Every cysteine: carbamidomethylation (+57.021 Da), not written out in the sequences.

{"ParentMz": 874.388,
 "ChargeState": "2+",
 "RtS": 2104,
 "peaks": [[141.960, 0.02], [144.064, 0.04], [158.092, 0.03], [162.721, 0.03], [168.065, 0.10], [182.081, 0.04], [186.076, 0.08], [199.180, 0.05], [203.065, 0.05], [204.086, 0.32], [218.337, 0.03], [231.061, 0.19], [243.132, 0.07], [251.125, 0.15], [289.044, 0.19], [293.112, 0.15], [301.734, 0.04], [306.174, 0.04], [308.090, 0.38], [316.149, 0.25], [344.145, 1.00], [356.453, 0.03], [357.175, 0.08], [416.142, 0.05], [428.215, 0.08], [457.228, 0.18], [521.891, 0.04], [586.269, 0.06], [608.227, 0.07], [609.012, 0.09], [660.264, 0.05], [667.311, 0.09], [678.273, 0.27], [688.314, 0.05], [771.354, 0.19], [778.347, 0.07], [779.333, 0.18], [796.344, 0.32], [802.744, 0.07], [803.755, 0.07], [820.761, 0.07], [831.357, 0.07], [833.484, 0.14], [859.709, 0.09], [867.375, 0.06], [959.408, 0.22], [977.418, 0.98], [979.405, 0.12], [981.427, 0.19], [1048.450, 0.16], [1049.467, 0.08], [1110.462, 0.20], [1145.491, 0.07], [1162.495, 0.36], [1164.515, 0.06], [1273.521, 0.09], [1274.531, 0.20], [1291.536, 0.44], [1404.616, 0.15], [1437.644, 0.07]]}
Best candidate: DDIIENAPTTHTEEY
Conf.: secure, 99%
Competing matches: none found
Elemental formula: C74H110N18O31; Matched intensity: 56%; Backbone bonds with an ion: 9 of 14; Source protein: Protein arginine N-methyltransferase 5 (PRMT5, O14744); Neutral mass: 1746.761 Da
Explained peaks: 182.081 -> y1 | 203.065 -> a2 | 231.061 -> b2 | 243.132 -> IE internal | 293.112 -> y2-18 | 316.149 -> a3 | 344.145 -> b3 | 357.175 -> IEN internal | 428.215 -> IENA internal | 457.228 -> b4 | 586.269 -> b5 | 660.264 -> y5-18 | 678.273 -> y5 | 771.354 -> b7 | 959.408 -> y8-18 | 977.418 -> y8 | 1048.450 -> y9 | 1162.495 -> y10 | 1273.521 -> y11-18 | 1291.536 -> y11 | 1404.616 -> y12 | 1437.644 -> b13

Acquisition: Biological source: Homo sapiens. The sample: material: cells; genotype: transient expression of FLAG-hAha1 Y223E and Y223F mutants; extract: anti-FLAG immunoprecipitate; mixed pull-downs: Aha1 Y223E vs Aha1 Y223F. MS2 fragmentation method: HCD.